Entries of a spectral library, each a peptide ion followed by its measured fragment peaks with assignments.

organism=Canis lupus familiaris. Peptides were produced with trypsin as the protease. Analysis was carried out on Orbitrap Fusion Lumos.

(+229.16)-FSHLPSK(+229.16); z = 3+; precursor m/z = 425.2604
110.0710 39 immonium H
111.0553 4
147.9222 3
147.9584 4
147.9681 9
147.9789 10
147.9880 4
148.0427 3
157.0973 4
173.1493 4
175.1192 5
179.0928 3
182.1707 3
186.1519 3
191.1534 3
192.1568 12
201.5770 3
206.1723 3
218.1721 9
230.1577 5
230.1702 51 tag ion
234.1991 6
235.5881 3
240.9918 3
246.1558 5
248.1813 4
278.1669 6
280.6843 10 y3++
288.1983 5
301.1686 8 b3++
319.2111 7
329.2385 5
342.8441 3
349.2441 16 a1
353.7965 3
376.2760 40 y1
377.2389 43 b1
394.2648 3
405.2460 3
409.2578 4
434.2605 6
436.2758 17 a2
445.2990 4 y2-H2O
446.2607 15 b2-H2O
463.2759 4
463.3088 67 y2
464.2712 100 b2
466.4574 3
473.2956 4
473.3286 15
542.3508 5 y3-H2O
559.3583 4
560.3617 74 y3
561.9473 3
573.3356 96 a3
583.3187 6 b3-H2O
601.3311 48 b3
607.6914 4
686.4236 4
692.4371 5
695.3758 3
695.4443 9
924.9220 3
997.0201 3
Chance of being right: 98%

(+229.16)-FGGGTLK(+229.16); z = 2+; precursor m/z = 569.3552
110.0720 5
132.1338 2
156.1234 2
173.1498 8
175.1189 4
186.1530 6
188.1598 2
230.1705 100 tag ion
248.1812 9
287.1925 3
335.2416 2
343.2549 2
349.2442 19 a1
376.2764 40 y1
377.2394 22 b1
391.2867 3
406.2662 6 a2
434.2609 15 b2
473.3289 4
489.3610 14 y2
491.2823 9 b3
505.3203 3
519.3502 3
546.3815 4
547.3436 15
548.3033 6 b4
590.4080 3 y3
592.3287 3
605.3237 4
605.3838 3
607.3556 3
618.3826 6
621.3574 7 a5
625.4293 2
647.4312 9 y4
649.3512 21 b5
664.3639 2
679.3794 2
704.4525 13 y5
718.4042 2
719.4282 2
734.4406 7 a6
744.4266 2 b6-H2O
747.4261 5
754.4210 3
761.4727 48 y6
762.4370 16 b6
765.4378 3
780.4458 11
827.4740 4
829.4657 4
890.5314 2
893.5262 3
908.5407 36
938.5613 3
947.5504 3
952.5568 4
962.5599 3
964.5740 8
965.5665 20
979.5778 24
982.5869 86
1044.3369 2
1119.6910 6
Chance of being right: 99%

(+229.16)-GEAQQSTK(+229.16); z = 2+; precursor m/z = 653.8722
100.4801 5
114.3855 7
115.6877 6
115.9769 8
122.6955 7
131.3910 7
132.8103 9
147.4344 8
230.1698 100 tag ion
242.1286 9
242.5012 9
287.1912 18 b1
292.2745 9
292.4249 9
330.3371 10
339.9632 10
376.2755 40 y1
388.2405 28 a2
416.2339 57 b2
459.2752 21 a3
477.3255 16 y2
487.2714 27 b3
498.4386 10
564.3569 38 y3
587.3360 22 a4
615.3297 40 b4
631.8638 17
681.4448 11
692.4138 24 y4
715.3959 16 a5
743.3918 31 b5
803.4465 14 y5-NH3
820.4736 27 y5
830.4215 36 b6
891.5099 47 y6
931.4680 15 b7
949.4829 21
1077.5774 46
1131.5829 24
1134.5980 13
1148.6139 99
1151.6212 49
1288.7269 31
Chance of being right: 99%

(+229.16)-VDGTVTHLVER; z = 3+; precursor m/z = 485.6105
110.0710 69 immonium H
158.0922 8 y1-NH3
167.0927 6
173.1286 7
173.1497 5
175.1186 48 y1
185.1645 4
204.7773 5
223.1550 11 int. HL-CO
230.1700 34 tag ion
233.9349 4
239.1135 14 int. TH
248.1805 16
251.1499 13 int. HL
255.9895 4
258.5372 4
269.1249 11
278.6681 10
287.1343 13 y2-NH3
301.2435 12 a1
304.1615 6 y2
308.8833 5
327.1899 31 y5++
329.2382 14 b1
332.2080 7
341.7545 8
343.2545 7
352.1986 8 int. THL
376.2764 7
386.2595 5
398.2947 7
401.7283 7
403.2299 50 y3
412.2922 7
412.7494 8
414.2914 8
440.3405 13
444.2659 34 b2
453.7402 6
470.2589 6 b7++
476.8134 14
501.2877 25 b3
516.3135 90 y4
519.8163 6
524.3176 5
527.3016 6
558.3093 19
574.3396 40 a4
579.3802 6
584.3242 18 b4-H2O
602.3350 100 b4
653.3734 43 y5
673.4074 17 a5
693.4701 8
701.4022 41 b5
710.3950 5
749.4537 5
754.4220 25 y6
758.4308 9
784.4402 28 b6-H2O
802.4512 27 b6
814.5105 6
969.6490 52
1259.5826 6
Chance of being right: 99%